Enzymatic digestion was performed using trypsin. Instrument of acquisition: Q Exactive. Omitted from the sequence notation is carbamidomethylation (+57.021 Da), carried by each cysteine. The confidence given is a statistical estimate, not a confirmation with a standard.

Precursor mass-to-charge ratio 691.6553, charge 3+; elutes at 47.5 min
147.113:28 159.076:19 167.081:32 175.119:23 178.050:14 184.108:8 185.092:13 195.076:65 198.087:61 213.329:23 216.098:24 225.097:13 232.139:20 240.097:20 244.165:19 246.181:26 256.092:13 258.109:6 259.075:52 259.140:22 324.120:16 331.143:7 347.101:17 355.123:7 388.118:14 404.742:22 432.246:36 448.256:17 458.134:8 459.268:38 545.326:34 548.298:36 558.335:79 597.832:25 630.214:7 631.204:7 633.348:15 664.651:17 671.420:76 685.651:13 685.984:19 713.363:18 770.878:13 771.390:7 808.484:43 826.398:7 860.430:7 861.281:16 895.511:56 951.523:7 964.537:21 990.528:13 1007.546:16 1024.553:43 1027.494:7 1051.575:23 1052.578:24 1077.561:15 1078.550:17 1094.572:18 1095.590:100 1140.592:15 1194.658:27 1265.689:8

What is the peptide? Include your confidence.
QM[+15.9949]EQDCAVAESHLVNIGR
Probability: 99%

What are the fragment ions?
175.119 → y1
232.139 → y2
459.268 → y4
558.335 → y5
671.420 → y6
808.484 → y7
404.742 → y7^2
895.511 → y8
448.256 → y8^2
1024.553 → y9
1095.590 → y10
548.298 → y10^2
1194.658 → y11
597.832 → y11^2
1265.689 → y12
633.348 → y12^2
713.363 → y13^2
770.878 → y14^2
826.398 → y15-NH3^2
259.075 → b2-NH3
388.118 → b3-NH3
630.214 → b5-H2O
631.204 → b5-NH3
861.281 → b7-H2O
685.651 → precursor-H2O^3
685.984 → precursor-NH3^3
225.097 → int. SH
240.097 → int. EQ-H2O
258.109 → int. EQ
331.143 → int. CAV
347.101 → int. DCA

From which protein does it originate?
F-actin-capping protein subunit beta (DPMN_120165, A0A9D4GMS8), residues 196 to 213.